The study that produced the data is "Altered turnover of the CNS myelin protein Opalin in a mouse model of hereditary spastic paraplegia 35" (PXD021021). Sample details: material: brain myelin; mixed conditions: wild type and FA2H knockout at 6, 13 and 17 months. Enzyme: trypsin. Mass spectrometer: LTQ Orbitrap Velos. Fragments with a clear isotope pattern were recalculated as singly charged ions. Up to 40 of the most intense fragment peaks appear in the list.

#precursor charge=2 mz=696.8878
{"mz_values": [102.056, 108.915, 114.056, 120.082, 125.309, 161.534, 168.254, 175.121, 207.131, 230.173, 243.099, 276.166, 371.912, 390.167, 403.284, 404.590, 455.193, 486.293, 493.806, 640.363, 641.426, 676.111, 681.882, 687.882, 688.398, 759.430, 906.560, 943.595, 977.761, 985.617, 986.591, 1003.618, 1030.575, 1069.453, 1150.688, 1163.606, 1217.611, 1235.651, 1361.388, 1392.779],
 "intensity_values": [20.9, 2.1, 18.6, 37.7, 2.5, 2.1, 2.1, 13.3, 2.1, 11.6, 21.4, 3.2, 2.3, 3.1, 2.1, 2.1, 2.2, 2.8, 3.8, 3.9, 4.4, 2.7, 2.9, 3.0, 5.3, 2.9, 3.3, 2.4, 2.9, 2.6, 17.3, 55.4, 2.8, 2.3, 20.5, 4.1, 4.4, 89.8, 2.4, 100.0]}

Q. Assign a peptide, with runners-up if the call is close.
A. (ac)-AEFPSK(tmt)VSTR
Confidence in the match: confident, 99%

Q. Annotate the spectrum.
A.
175.121  y1
276.166  y2
906.560  y6
1003.618  y7
1150.688  y8
640.363  y9(2+)
114.056  b1
243.099  b2
390.167  b3
1030.575  b7
985.617  y7-18
986.591  y7-17
687.882  p-18(2+)
1392.779  p
641.426  int. PSK(tmt)V
102.056  E immonium
120.082  F immonium
230.173  cleaved tag

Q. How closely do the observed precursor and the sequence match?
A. theoretical_mz=696.8879; error=-0.1 ppm.

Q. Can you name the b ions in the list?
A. b1, b2, b3 and b7.

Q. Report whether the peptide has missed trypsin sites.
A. 1; cleavage was missed after K6.

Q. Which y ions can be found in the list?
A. y1, y2, y6, y7, y8 and y9.